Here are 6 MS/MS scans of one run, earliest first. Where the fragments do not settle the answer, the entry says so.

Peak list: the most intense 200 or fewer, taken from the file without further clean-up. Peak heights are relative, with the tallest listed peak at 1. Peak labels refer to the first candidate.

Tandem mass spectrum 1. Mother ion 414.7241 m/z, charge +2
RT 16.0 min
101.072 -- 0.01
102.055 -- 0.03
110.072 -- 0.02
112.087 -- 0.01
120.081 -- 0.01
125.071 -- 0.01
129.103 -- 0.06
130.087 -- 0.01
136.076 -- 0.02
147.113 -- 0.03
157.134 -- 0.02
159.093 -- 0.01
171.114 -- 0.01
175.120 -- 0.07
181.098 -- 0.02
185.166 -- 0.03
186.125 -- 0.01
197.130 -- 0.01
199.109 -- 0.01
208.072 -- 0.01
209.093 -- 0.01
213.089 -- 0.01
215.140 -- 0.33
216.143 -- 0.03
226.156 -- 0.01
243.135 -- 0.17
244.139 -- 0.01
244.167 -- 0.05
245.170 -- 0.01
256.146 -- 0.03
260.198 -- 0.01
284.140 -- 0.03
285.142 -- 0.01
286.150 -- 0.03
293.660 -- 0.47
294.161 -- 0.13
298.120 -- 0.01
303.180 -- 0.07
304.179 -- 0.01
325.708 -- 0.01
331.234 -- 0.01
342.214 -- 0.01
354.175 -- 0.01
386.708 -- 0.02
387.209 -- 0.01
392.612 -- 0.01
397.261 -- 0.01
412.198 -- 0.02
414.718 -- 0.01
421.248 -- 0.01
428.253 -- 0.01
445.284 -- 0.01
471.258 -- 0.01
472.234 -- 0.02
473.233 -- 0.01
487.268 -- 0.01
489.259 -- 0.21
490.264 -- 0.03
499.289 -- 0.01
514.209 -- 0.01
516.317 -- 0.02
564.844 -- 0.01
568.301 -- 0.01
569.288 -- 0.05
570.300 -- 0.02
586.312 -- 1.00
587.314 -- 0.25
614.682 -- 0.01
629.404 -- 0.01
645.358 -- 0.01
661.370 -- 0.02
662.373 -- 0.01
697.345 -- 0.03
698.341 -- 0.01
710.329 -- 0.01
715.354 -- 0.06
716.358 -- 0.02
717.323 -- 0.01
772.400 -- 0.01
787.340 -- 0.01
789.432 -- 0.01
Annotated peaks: -
Top hit: no reliable match
Observed mass: 827.434 Da

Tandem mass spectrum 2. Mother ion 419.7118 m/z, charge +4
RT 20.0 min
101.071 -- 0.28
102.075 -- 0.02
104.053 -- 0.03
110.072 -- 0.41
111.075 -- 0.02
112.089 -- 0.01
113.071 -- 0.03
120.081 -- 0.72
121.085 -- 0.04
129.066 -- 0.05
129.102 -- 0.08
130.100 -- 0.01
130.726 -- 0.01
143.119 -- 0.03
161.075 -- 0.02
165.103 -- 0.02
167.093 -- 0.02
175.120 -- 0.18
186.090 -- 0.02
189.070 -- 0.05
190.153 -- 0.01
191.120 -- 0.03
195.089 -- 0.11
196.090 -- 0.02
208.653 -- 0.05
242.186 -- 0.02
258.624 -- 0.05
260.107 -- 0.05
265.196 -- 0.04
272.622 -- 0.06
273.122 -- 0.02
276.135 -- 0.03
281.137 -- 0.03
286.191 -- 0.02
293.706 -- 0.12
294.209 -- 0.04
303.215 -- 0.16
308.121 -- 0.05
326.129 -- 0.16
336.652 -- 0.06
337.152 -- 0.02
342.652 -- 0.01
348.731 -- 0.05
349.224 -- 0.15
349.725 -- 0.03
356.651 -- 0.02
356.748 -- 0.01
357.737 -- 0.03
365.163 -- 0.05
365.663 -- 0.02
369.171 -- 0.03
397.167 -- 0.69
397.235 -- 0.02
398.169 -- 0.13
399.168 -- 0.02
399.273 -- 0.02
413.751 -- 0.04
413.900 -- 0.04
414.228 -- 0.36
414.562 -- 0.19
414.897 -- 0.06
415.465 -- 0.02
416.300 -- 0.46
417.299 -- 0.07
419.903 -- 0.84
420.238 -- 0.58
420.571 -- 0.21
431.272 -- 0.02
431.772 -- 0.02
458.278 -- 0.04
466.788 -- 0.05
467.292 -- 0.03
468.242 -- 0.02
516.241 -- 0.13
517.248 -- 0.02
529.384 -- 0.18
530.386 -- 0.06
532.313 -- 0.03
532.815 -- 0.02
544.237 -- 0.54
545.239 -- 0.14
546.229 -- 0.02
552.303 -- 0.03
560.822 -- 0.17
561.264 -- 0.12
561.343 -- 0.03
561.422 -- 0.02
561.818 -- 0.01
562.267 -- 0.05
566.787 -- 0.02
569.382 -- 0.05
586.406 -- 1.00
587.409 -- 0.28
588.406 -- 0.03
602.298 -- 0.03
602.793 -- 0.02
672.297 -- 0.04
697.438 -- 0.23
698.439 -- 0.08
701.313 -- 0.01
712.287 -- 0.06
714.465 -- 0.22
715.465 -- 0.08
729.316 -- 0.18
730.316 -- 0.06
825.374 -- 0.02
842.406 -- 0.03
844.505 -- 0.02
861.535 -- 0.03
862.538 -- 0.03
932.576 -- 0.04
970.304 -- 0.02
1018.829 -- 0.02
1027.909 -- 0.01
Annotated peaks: -
Top hit: no confident match
Observed mass: 1674.818 Da
Seems to contain ions of: HGMAFQGLLKR (3+), giving y1 175.120, b2 195.089, y2 303.215, b3 326.129, b4 397.167, y3 416.300, y4 529.384, b5 544.237, y5 586.406, b6 672.297, y6 714.465, b7 729.316, y7 861.535

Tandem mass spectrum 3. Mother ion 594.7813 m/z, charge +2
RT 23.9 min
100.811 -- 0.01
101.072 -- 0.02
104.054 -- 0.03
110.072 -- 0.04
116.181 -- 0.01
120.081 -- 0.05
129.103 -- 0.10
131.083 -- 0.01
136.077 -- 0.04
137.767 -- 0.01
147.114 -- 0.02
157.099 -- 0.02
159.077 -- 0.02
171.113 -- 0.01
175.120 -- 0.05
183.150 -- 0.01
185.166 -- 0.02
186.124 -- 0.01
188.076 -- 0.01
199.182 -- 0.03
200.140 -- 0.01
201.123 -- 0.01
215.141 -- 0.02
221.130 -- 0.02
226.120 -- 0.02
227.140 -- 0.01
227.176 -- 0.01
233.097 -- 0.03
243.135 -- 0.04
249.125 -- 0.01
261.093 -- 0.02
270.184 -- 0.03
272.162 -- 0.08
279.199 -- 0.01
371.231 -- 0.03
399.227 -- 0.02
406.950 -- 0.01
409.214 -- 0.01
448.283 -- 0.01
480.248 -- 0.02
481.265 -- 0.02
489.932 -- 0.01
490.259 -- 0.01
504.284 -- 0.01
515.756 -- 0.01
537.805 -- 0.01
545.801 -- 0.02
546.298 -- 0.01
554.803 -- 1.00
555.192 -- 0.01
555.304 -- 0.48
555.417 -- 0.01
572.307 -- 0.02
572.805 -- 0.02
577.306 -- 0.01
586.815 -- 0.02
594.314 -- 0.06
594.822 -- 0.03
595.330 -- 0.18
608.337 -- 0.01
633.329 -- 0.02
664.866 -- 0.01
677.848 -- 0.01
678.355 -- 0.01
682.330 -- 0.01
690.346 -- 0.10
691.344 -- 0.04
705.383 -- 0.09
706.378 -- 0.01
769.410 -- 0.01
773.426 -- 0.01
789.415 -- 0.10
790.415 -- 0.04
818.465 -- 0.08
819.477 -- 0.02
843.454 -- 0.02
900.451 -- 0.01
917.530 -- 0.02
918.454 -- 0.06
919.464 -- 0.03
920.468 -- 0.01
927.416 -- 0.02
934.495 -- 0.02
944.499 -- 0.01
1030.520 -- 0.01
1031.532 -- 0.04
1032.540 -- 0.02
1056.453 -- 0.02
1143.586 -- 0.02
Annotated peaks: -
Top hit: no peptide assigned
Observed mass: 1187.548 Da
Seems to contain ions of: GVLEVGEESLR (2+), giving b2 157.099, y1 175.120, b3 270.184, y6 690.346, y7 789.415, y8 918.454, y9 1031.532

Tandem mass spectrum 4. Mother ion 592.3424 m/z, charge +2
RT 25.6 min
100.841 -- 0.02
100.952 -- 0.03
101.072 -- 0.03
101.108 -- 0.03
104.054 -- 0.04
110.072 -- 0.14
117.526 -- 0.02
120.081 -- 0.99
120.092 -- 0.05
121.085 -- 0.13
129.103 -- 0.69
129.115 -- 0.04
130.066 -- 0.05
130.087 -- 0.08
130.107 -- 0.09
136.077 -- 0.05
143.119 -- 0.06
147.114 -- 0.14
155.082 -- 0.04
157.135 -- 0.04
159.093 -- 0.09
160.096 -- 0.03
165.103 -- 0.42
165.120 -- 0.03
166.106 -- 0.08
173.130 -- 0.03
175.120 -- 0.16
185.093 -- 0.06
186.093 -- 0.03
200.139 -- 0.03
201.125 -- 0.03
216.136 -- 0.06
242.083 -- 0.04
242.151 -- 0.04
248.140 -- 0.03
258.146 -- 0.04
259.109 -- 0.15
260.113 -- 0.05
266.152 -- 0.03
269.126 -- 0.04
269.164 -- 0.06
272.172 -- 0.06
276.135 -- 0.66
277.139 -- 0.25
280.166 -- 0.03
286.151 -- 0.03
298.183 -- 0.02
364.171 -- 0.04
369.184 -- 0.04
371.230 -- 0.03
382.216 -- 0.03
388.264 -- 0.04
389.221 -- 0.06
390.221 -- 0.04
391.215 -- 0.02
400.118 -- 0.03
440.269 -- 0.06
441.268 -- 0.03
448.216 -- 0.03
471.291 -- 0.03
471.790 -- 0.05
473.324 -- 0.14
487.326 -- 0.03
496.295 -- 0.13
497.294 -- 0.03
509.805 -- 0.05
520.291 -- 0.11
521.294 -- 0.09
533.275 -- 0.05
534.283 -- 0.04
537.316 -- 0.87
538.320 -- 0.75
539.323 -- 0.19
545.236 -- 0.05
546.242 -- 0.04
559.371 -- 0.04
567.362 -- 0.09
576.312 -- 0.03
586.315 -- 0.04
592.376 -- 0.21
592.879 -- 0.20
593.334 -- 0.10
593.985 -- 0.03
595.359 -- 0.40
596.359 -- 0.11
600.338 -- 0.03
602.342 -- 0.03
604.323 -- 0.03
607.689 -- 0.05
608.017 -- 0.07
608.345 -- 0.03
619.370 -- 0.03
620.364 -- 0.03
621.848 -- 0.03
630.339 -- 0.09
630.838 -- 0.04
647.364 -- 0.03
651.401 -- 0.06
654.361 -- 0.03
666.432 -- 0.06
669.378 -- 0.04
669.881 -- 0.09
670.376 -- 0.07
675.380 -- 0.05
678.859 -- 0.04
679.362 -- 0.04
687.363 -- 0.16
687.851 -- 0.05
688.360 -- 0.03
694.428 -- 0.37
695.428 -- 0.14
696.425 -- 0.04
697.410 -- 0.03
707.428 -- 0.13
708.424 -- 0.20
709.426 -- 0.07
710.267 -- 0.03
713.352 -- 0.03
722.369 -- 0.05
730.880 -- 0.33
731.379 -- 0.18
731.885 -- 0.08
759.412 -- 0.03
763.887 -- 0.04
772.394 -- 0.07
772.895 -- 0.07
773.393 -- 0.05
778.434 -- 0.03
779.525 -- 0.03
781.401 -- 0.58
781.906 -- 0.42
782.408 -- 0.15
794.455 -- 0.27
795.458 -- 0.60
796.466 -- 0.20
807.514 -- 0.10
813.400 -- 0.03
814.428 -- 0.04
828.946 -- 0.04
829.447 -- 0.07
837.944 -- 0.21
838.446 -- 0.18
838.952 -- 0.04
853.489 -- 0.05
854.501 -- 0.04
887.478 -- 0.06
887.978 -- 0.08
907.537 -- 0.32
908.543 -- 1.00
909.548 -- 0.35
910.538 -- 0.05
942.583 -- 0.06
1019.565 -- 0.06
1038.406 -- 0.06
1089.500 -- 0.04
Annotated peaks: -
Top hit: no peptide assigned
Observed mass: 1182.670 Da
Seems to contain ions of: FQLSGIPPAPR (2+), giving y1 175.120, y2 272.172, b2 276.135, b3 389.221, b5 533.275, y5 537.316, y8 794.455, y9 907.537

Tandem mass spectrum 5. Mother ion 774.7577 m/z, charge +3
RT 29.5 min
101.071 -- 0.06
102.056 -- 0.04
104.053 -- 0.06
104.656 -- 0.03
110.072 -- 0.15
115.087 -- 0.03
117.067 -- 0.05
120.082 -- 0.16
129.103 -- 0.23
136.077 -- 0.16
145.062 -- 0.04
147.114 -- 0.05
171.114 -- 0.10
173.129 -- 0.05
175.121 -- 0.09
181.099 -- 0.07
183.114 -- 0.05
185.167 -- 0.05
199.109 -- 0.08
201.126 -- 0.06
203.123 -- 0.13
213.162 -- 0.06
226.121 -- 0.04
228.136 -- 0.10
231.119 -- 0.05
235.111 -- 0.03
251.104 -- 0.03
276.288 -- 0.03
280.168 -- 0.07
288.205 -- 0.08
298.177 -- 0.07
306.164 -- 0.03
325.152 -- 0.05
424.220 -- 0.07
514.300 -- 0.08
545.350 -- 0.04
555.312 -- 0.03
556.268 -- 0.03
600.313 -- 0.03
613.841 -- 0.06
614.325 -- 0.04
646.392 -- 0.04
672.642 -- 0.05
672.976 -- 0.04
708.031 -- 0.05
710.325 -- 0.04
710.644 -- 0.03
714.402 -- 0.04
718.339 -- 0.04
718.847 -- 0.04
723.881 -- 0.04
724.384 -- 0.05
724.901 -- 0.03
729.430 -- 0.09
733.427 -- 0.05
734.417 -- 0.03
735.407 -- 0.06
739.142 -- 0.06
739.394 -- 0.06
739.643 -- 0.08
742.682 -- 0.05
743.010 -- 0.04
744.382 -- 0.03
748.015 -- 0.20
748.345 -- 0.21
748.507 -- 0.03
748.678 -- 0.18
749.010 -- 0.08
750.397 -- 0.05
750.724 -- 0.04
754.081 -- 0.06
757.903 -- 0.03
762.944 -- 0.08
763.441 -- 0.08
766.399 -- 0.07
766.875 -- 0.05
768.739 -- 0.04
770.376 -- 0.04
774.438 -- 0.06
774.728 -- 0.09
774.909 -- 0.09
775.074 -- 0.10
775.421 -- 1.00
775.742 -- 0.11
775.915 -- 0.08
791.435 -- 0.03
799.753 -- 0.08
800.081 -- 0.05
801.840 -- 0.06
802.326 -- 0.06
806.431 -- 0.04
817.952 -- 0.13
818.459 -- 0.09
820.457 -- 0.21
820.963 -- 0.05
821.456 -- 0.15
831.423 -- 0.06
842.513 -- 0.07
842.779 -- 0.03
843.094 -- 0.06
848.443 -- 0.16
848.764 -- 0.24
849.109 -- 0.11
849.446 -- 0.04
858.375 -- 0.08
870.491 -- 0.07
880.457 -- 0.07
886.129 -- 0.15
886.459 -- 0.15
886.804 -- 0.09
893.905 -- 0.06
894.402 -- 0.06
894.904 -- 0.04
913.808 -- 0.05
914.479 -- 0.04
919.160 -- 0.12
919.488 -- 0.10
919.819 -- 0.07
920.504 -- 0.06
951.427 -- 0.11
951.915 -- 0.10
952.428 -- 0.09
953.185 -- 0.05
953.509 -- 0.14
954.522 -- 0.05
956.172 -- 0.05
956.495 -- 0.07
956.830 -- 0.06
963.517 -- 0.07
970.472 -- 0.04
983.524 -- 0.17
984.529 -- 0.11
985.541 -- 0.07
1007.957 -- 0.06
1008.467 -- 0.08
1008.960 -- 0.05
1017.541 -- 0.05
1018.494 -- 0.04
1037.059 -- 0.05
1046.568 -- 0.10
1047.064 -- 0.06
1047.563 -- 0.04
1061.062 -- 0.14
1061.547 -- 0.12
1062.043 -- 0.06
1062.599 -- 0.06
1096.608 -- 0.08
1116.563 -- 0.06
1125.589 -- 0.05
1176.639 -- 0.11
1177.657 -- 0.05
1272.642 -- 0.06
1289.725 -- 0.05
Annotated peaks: -
Top hit: no peptide assigned
Observed mass: 2321.251 Da
Seems to contain ions of: GSPTVLFFQSGHEVGQHLNGYISKPEIR (4+), giving b2 145.062, y1 175.121, y2 288.205, y4 514.300, b6 555.312, y6 729.430, y7 842.513, b8 849.446, y9 1062.599, y10 1176.639, y11 1289.725

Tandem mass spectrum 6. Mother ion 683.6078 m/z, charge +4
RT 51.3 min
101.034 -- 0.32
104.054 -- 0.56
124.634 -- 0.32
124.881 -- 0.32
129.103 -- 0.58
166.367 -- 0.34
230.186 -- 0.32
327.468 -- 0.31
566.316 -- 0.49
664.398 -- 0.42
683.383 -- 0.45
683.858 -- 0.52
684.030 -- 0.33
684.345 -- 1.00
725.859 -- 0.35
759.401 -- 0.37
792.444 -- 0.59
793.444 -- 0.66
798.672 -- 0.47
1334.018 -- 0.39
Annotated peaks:
- 664.398: y6
- 725.859: b12^2+
- 129.103: y1-18
- 104.054: imm. M
Top hit: KVDEAYNFVRDLAAEGGTMLFVGTK (prob. 60%) or none of these (prob. 40%)
Observed mass: 2730.402 Da

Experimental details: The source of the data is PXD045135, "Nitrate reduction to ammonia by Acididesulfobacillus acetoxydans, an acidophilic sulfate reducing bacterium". Sample organism: Acididesulfobacillus acetoxydans. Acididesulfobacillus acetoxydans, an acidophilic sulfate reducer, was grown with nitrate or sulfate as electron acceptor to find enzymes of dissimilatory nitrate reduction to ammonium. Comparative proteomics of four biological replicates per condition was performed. The sample: strain: DSM 29876; material: cells; medium: anoxic basal medium with glycerol and yeast extract; time: mid-exponential phase; treatment: nitrate as electron acceptor (20 mM nitrate). The sample was digested using trypsin. Recorded with HCD fragmentation (instrument: Orbitrap Exploris 480).